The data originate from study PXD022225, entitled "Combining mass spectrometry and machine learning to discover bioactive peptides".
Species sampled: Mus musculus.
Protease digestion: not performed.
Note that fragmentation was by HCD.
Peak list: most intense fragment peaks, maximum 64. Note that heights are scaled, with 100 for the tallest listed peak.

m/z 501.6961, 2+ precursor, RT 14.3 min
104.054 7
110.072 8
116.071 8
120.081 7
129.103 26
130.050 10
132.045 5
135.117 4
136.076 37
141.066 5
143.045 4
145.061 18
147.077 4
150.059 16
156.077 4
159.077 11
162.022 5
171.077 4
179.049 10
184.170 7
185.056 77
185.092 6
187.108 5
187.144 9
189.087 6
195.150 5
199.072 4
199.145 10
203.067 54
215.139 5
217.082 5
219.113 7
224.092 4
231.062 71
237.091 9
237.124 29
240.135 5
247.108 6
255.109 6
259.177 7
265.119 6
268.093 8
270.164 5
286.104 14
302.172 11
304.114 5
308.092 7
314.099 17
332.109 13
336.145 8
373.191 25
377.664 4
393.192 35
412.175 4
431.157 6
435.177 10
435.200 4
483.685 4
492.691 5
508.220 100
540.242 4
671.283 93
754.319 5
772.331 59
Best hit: DDTYDRSM
ID confidence: 0.99
Modified residues: none; Molecular formula: C39H59N11O18S; Precursor mass error: +1.6 ppm; Bond coverage: 6 of 7; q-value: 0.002; Protein's organism: Mus musculus; Neutral mass: 1001.378 Da; Residues the ladder does not order: none
Fragment ions:
508.22  y4
671.28  y5
231.06  b2
772.33  y6
203.07  a2
136.08  Y immonium
393.19  y3
237.12  int. TY-28
314.10  b3-18
150.06  y1
332.11  b3
435.18  y7-18^2
237.09  y2
336.15  y5^2
104.05  M immonium
189.09  int. DT-28
247.11  int. TY-18
265.12  int. TY
304.11  a3
217.08  int. DT
492.69  precursor-18^2
754.32  y6-18
199.07  int. DT-18
435.20  int. YDR
377.66  y6-18^2